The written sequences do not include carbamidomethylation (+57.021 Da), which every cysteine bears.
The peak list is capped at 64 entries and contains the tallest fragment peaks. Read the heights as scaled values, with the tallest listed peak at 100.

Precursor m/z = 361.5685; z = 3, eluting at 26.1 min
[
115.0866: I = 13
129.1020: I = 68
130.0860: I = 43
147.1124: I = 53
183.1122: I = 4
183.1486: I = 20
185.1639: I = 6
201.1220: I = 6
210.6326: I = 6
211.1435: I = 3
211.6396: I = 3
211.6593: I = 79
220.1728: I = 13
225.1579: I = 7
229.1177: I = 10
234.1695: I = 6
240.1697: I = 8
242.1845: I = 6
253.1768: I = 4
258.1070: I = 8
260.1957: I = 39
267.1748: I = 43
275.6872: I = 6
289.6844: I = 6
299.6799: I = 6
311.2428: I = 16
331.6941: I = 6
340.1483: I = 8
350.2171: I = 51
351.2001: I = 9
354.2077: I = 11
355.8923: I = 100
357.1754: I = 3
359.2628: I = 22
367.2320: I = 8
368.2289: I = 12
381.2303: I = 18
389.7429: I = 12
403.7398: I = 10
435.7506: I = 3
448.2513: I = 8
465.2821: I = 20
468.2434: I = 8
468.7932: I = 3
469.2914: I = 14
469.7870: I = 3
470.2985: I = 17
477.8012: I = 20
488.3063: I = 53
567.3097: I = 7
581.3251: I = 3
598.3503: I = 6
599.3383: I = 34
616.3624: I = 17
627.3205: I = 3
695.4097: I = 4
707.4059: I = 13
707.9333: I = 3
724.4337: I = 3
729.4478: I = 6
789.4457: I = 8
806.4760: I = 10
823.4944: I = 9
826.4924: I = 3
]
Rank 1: KKPIQEVLK
Estimated confidence: high, 99%
Modifications: none
Monoisotopic mass: 1081.6859 Da
Precursor mass error: -2.1 ppm
Intensity explained: 63%
Bond coverage: 8 of 8
Labelled peaks:
129.1020,b2²⁺
130.0860,y1-NH3
147.1124,y1
183.1486,int(PI-CO)
201.1220,int(EV-CO)
211.1435,int(PI)
229.1177,int(EV)
234.1695,b4²⁺
240.1697,b2-NH3
242.1845,y2-H2O
258.1070,int(QE)
260.1957,y2
289.6844,b5-NH3²⁺
299.6799,y5-H2O²⁺
354.2077,b6-NH3²⁺
355.8923,precursor-NH3³⁺
357.1754,int(QEV)
359.2628,y3
403.7398,b7-NH3²⁺
468.2434,int(PIQE)
468.7932,b8²⁺
469.2914,y8-NH3²⁺
470.2985,y4-H2O
477.8012,y8²⁺
488.3063,y4
567.3097,int(PIQEV)
598.3503,y5-H2O
599.3383,y5-NH3
616.3624,y5
707.4059,b6-NH3
724.4337,b6
729.4478,y6
806.4760,b7-NH3
823.4944,b7
826.4924,y7

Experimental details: The biological material was derived from Homo sapiens. Tandem mass spectra were obtained by HCD.